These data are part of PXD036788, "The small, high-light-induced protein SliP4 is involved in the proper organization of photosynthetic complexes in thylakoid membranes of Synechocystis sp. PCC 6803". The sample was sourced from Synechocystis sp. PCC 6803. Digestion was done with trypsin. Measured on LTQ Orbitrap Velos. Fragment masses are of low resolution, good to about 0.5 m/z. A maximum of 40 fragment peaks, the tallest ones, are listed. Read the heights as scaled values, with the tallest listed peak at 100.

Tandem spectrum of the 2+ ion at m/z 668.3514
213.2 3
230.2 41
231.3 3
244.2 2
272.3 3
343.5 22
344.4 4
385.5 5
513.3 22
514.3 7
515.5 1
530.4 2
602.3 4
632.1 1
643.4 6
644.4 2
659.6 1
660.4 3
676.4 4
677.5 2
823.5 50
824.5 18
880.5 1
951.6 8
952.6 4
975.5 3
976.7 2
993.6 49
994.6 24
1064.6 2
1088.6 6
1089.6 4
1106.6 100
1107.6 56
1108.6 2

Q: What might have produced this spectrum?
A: {"DGVLQFYGLLPN": 0.99}

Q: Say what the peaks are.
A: {"230.2": "y2", "676.4": "y6", "823.5": "y7", "951.6": "y8", "1064.6": "y9", "272.3": "b3", "660.4": "b6", "880.5": "b8", "993.6": "b9", "1106.6": "b10", "213.2": "y2-NH3", "643.4": "b6-NH3", "975.5": "b9-H2O", "1088.6": "b10-H2O", "244.2": "a3", "513.3": "b5 or y5", "644.4": "b6-NH3 iso1", "677.5": "y6 iso1", "824.5": "y7 iso1", "952.6": "y8 iso1", "994.6": "b9 iso1", "1107.6": "b10 iso1"}